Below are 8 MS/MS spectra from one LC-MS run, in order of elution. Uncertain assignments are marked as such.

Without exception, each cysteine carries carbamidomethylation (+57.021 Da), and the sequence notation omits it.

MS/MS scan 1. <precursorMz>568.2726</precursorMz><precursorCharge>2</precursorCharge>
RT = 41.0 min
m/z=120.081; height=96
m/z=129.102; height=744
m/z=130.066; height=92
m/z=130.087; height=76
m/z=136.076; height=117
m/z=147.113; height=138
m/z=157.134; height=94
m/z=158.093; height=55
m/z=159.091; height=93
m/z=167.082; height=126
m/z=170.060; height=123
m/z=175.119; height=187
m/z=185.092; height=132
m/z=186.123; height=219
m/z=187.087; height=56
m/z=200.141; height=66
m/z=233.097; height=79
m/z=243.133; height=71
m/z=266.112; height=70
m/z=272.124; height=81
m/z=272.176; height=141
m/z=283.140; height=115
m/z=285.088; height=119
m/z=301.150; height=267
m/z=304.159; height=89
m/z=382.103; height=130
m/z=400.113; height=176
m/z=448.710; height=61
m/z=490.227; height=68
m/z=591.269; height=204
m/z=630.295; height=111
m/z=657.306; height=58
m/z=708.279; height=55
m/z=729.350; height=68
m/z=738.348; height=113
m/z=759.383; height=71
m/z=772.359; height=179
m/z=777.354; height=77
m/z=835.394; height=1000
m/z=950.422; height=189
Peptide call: GKDPFTGEER
Posterior probability: 99%
Fragment matches: 835.394 y7+; 301.150 b3+; 186.123 b2+; 591.269 y5+; 950.422 y8+; 175.119 y1+; 283.140 b3-H2O+; 738.348 y6+; 120.081 F immonium; 304.159 y2+; 490.227 y4+; 158.093 y1-NH3+

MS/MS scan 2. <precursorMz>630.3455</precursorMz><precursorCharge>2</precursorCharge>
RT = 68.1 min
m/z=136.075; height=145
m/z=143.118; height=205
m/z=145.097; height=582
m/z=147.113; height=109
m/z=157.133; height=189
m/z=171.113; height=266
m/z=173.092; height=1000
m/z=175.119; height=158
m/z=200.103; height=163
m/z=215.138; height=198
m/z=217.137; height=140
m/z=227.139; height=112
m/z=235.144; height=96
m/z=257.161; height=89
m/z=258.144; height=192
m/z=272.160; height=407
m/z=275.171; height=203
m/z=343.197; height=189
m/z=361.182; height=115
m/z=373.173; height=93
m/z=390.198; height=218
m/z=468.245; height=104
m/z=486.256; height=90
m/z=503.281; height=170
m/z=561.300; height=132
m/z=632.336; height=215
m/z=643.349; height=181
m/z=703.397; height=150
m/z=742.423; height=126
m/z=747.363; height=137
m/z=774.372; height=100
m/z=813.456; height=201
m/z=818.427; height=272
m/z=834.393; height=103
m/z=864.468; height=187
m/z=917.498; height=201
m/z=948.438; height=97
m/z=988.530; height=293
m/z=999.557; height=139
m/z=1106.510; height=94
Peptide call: TAVAVDSIIN(deam)QK
Posterior probability: 99%
Fragment matches: 173.092 b2+; 145.097 a2+; 272.160 b3+; 988.530 y9+; 818.427 y7+; 171.113 internal-AV; 390.198 y3+; 143.118 internal-AV-CO; 275.171 y2+; 917.498 y8+; 258.144 y2-NH3+; 343.197 b4+; 503.281 y4+; 703.397 y6+; 147.113 y1+; 373.173 y3-NH3+; 486.256 y4-NH3+; 257.161 y2-H2O+

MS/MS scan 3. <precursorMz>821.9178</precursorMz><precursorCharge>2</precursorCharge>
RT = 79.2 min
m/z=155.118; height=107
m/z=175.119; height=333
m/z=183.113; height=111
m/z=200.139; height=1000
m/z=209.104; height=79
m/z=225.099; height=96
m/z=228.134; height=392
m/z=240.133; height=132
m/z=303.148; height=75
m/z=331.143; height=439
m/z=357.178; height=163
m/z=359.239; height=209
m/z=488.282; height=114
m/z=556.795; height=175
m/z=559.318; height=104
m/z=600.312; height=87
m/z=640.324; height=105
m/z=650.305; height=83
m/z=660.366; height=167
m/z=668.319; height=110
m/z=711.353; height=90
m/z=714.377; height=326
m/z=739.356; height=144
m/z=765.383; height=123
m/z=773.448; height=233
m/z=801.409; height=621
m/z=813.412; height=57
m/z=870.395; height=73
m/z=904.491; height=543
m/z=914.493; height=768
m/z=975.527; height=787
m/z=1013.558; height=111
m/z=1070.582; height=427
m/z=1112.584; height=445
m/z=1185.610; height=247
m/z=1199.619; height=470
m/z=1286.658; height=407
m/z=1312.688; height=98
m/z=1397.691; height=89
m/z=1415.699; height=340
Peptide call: LGCLSHAMLTAEAIR
Posterior probability: 90%
Fragment matches: 975.527 y9+; 904.491 y8+; 1199.619 y11+; 1112.584 y10+; 331.143 b3+; 175.119 y1+; 773.448 y7+; 359.239 y3+; 556.795 y10++; 660.366 y6+; 739.356 b7+; 765.383 y14++; 488.282 y4+; 668.319 b6+; 640.324 a6+; 559.318 y5+; 225.099 internal-SH; 600.312 y11++; 650.305 b6-H2O+; 209.104 internal-HA; 303.148 a3+; 870.395 b8+; 813.412 precursor-NH3++

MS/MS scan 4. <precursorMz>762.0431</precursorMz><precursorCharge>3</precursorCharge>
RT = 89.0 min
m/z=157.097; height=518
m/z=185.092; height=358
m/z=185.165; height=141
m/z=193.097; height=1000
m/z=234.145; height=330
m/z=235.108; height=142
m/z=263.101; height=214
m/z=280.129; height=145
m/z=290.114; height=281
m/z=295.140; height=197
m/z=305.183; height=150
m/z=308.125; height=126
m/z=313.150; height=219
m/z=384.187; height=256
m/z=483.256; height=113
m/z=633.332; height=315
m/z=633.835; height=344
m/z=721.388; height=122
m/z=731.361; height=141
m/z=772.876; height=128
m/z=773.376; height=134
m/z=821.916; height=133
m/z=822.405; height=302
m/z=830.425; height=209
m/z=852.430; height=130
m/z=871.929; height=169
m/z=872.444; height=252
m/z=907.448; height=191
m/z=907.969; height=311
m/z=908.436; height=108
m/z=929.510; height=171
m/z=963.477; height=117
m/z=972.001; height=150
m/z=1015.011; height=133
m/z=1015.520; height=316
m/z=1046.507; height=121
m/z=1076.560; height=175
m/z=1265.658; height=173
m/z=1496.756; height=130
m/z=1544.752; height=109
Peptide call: SPSSVNSQPWHFVVASTPEAR as its M+1 isotope
Posterior probability: 80%
Close rivals: SPSSVN(deam)SQPWHFVVASTPEAR 10%; anything else 10%
A deamidated peptide is hard to tell from a heavier isotope of the unmodified one.
Fragment matches (best match): 157.097 a2+; 185.092 b2+; 313.150 internal-SQP; 830.425 y8+; 295.140 internal-SQP-H2O; 1076.560 y10+; 929.510 y9+; 731.361 y7+; 1496.756 y13+; 1046.507 b20-NH3++

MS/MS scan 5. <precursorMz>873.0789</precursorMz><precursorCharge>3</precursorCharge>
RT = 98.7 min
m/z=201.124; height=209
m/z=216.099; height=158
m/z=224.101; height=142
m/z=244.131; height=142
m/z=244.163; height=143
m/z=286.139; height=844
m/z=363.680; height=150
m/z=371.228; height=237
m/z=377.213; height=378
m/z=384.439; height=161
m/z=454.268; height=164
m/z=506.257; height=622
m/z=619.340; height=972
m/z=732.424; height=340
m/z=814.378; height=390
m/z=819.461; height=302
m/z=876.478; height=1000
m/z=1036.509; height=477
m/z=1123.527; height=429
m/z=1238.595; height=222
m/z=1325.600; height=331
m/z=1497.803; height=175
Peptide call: IGDLMGSGTISGTTSDSCGSLLETTR as its M+1 isotope
Posterior probability: 90%
Fragment matches: 876.478 y8+; 619.340 y5+; 286.139 b3+; 506.257 y4+; 1036.509 y9+; 814.378 b9-H2O+; 377.213 y3+; 732.424 y6+; 1325.600 y12+; 819.461 y7+; 371.228 internal-GSLL; 201.124 internal-IS

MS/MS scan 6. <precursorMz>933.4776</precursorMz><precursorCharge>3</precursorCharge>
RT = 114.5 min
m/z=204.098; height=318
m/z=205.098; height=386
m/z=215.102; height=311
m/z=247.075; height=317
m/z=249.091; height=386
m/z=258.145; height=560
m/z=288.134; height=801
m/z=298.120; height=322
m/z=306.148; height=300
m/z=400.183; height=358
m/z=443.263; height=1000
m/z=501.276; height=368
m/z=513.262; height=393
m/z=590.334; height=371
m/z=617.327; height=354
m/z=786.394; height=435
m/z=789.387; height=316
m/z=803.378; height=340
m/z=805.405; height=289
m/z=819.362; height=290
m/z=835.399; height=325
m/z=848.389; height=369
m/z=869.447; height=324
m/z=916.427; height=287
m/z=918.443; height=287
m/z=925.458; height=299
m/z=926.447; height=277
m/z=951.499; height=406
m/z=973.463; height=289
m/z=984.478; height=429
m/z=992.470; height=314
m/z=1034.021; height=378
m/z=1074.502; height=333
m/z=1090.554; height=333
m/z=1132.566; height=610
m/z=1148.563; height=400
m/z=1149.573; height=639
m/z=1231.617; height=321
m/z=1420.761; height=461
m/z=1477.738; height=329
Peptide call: FGTVDVLVNN(deam)AGIQHVAQVEDFPAQK as its M+1 isotope
Posterior probability: 50%
Close rivals: FGTVDVLVN(deam)NAGIQHVAQVEDFPAQK as its M+1 isotope 35%; anything else 15%
Fragment matches (best match): 443.263 y4+; 288.134 b3-H2O+; 1132.566 y10+; 258.145 y2-NH3+; 205.098 b2+; 590.334 y5+; 400.183 internal-VNN(deam)A; 869.447 y16++; 1231.617 y11+; 306.148 b3+; 805.405 y14++; 916.427 y8-NH3+; 918.443 y17-NH3++

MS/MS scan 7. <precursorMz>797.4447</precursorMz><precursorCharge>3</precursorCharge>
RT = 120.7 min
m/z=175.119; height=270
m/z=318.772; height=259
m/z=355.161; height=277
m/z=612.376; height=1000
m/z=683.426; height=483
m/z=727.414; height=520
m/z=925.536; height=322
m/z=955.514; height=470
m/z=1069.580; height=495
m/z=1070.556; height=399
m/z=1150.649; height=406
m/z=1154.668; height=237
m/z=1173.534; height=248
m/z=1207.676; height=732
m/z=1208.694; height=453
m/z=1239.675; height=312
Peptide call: VRDLSGVIDNIGPQELAPGVLAR as its M+1 isotope
Posterior probability: 90%
Fragment matches: 612.376 y6+; 1207.676 y12+; 727.414 b7+; 1069.580 b10+; 683.426 y7+; 955.514 b9+; 1150.649 y11+; 925.536 y9+; 1239.675 b12+; 355.161 internal-PQE; 175.119 y1+

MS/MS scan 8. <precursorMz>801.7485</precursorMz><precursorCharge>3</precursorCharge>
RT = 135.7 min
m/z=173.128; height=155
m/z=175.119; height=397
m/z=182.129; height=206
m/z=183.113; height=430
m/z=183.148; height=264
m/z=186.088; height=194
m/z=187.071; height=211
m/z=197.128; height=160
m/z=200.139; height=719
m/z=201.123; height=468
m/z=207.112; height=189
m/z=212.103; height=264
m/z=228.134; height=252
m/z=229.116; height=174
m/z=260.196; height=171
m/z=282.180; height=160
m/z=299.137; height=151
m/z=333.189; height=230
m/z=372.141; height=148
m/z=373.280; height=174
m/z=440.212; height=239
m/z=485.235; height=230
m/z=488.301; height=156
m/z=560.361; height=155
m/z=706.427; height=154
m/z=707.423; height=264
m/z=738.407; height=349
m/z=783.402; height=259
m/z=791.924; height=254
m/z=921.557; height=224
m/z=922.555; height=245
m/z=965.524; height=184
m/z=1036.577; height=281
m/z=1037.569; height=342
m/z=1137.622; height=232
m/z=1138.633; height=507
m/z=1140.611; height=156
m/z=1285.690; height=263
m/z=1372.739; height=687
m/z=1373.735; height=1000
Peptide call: GEANLLVCPNIDAANISYN(deam)LLK
Posterior probability: 90%
Fragment matches: 738.407 y6+; 1036.577 y9+; 485.235 b5+; 187.071 b2+; 965.524 y8+; 373.280 y3+; 260.196 y2+; 488.301 y4+

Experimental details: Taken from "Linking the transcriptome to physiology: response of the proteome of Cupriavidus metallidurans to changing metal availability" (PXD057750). Sample species: Cupriavidus metallidurans CH34. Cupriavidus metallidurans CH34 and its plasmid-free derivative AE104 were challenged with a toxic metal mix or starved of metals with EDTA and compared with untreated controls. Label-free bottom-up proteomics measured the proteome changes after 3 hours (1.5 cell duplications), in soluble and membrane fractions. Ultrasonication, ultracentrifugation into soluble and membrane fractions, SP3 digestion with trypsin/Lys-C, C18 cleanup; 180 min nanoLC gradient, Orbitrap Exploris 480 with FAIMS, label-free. Sample conditions: medium: Tris-buffered mineral salt medium with sodium gluconate. Digestion of the proteins employed trypsin. Instrument: Orbitrap Exploris 480 (fragmentation by HCD).